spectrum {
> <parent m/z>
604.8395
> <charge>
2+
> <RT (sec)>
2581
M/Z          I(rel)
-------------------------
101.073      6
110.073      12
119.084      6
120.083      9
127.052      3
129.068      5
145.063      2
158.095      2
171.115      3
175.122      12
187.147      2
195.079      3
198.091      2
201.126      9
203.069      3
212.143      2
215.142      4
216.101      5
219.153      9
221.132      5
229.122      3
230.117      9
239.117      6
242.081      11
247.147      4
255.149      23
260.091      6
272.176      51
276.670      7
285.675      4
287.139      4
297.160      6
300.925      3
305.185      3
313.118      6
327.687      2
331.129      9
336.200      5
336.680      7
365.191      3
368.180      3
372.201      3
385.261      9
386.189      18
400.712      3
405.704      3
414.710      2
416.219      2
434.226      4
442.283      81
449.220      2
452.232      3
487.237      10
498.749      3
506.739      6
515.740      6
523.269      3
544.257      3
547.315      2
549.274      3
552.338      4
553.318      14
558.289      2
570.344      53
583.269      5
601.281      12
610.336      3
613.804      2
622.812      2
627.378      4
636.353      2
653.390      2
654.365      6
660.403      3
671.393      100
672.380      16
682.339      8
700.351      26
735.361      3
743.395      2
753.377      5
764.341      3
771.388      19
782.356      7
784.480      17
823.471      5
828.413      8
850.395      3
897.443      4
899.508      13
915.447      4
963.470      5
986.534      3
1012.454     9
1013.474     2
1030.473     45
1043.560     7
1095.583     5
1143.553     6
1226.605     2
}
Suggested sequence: IGSQYLLEGTK
Confidence: 75%
Matched peaks:
mz,ion
305.185,y3
434.226,y4
547.315,y5
660.403,y6
823.471,y7
1095.583,y10
171.115,b2
549.274,b5
416.219,y4-H2O
101.073,imm. Q

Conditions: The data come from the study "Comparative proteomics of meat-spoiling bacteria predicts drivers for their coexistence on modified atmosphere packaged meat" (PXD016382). Recorded for this sample: material: bacterial cells; medium: meat simulation medium; time: exponential growth phase. Protein digestion was performed with trypsin. Peptides were fragmented with HCD and the spectra were recorded on Q Exactive HF-X.